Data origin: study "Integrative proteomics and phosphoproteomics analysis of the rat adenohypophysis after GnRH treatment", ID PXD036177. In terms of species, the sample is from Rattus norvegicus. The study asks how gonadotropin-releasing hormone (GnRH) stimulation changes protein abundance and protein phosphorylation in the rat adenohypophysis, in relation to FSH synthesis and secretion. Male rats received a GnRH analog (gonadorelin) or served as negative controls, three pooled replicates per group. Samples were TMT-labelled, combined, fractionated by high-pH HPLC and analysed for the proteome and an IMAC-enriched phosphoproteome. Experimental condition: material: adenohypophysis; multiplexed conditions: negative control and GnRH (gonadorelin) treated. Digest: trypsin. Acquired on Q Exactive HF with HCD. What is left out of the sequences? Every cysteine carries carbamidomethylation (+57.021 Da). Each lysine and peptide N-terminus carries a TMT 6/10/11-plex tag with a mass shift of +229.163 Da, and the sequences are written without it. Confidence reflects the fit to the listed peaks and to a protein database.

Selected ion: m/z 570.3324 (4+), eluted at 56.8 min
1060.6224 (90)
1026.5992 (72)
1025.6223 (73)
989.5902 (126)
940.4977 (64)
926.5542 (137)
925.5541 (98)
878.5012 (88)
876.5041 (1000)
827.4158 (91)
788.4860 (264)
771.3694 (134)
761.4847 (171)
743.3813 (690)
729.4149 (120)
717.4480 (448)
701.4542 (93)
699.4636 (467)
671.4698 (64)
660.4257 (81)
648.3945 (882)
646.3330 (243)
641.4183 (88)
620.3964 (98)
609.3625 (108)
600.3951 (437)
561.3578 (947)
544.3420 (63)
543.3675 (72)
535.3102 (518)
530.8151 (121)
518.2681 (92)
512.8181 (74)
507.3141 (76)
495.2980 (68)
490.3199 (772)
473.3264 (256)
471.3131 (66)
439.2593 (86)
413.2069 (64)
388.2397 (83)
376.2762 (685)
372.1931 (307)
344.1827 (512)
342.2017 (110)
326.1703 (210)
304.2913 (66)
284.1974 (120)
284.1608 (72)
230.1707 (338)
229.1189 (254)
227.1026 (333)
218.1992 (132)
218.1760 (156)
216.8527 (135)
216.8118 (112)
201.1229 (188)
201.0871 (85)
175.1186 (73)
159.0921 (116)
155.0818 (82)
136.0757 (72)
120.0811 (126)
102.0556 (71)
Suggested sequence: GTFLLDLAETSLAGVANK
Confidence: secure
Calculated monoisotopic mass: 2277.2986 Da | Precursor error: +0.8 ppm | Explained intensity: 53% | Cleavages seen: 13 of 17 | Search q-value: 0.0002
Peak assignments: 376.28 is y1, 490.32 is y2, 561.36 is y3, 660.43 is y4, 717.45 is y5, 788.49 is y6, 388.24 is b2, 535.31 is b3, 648.39 is b4, 761.48 is b5, 876.50 is b6, 989.59 is b7, 1060.62 is b8, 507.31 is a3, 620.40 is a4, 201.09 is internal AE, 201.12 is internal SL, 229.12 is internal LD, 342.20 is internal LLD, 102.06 is imm(E), 120.08 is imm(F), 230.17 is tag ion